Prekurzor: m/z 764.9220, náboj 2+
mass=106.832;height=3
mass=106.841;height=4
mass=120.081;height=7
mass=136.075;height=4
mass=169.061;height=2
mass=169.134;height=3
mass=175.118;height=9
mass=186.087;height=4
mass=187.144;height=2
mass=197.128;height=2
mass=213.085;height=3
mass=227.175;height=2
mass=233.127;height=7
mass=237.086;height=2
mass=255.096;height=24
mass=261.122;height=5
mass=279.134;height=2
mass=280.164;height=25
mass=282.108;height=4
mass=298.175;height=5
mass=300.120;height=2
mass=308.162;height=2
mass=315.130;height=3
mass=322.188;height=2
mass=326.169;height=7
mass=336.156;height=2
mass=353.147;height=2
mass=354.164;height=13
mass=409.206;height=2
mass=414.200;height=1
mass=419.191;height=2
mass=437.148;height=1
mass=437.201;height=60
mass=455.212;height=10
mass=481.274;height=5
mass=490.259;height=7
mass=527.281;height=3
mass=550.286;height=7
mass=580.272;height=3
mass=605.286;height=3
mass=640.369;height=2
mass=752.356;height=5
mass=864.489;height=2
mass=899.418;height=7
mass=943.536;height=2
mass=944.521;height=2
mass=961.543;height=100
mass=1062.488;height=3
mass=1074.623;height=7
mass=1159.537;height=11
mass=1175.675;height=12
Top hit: (fo)-EPVTIPTSQLIFR
Match confidence: 85%
Could also be: none of these (confidence 15%)
Chemical formula: C70H113N17O21; Monoisotopic mass: 1527.8297 Da; Precursor error: -0.2 ppm; Cleavages seen: 7 of 12; Protein: Enoyl-[acyl-carrier-protein] reductase, mitochondrial (mecr, Q54YT4); Residues: 267-279; Species: Dictyostelium discoideum; Measured neutral mass: 1527.829 Da; Order not fixed by the main ion series: E1-P2, T7-I11
Peak annotations:
mass=106.832;height=3 "?"
mass=106.841;height=4 "?"
mass=120.081;height=7 "immonium F"
mass=136.075;height=4 "?"
mass=169.061;height=2 "?"
mass=169.134;height=3 "int PV-CO"
mass=175.118;height=9 "y1"
mass=186.087;height=4 "?"
mass=187.144;height=2 "?"
mass=197.128;height=2 "int PV"
mass=213.085;height=3 "?"
mass=227.175;height=2 "int LI"
mass=233.127;height=7 "?"
mass=237.086;height=2 "b2-H2O"
mass=255.096;height=24 "b2"
mass=261.122;height=5 "?"
mass=279.134;height=2 "?"
mass=280.164;height=25 "int PVT-H2O"
mass=282.108;height=4 "?"
mass=298.175;height=5 "int PVT"
mass=300.120;height=2 "?"
mass=308.162;height=2 "?"
mass=315.130;height=3 "?"
mass=322.188;height=2 "y2"
mass=326.169;height=7 "a3"
mass=336.156;height=2 "b3-H2O"
mass=353.147;height=2 "?"
mass=354.164;height=13 "b3"
mass=409.206;height=2 "?"
mass=414.200;height=1 "int PTSQ"
mass=419.191;height=2 "?"
mass=437.148;height=1 "?"
mass=437.201;height=60 "b4-H2O"
mass=455.212;height=10 "b4"
mass=481.274;height=5 "y8++"
mass=490.259;height=7 "?"
mass=527.281;height=3 "int PTSQL"
mass=550.286;height=7 "b5-H2O"
mass=580.272;height=3 "?"
mass=605.286;height=3 "?"
mass=640.369;height=2 "?"
mass=752.356;height=5 "?"
mass=864.489;height=2 "y7"
mass=899.418;height=7 "?"
mass=943.536;height=2 "y8-H2O"
mass=944.521;height=2 "y8-NH3"
mass=961.543;height=100 "y8"
mass=1062.488;height=3 "?"
mass=1074.623;height=7 "y9"
mass=1159.537;height=11 "?"
mass=1175.675;height=12 "y10"

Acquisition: Organisms in this study: Dictyostelium discoideum and Salmonella enterica subsp. enterica serovar Typhimurium str. 14028S. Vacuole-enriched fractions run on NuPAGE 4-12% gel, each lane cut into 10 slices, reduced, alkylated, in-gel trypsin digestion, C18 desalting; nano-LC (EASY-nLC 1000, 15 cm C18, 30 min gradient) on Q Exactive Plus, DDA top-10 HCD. Conditions of this sample: fraction: gel slice 7. Digestion protease: trypsin. Note that fragmentation was by HCD.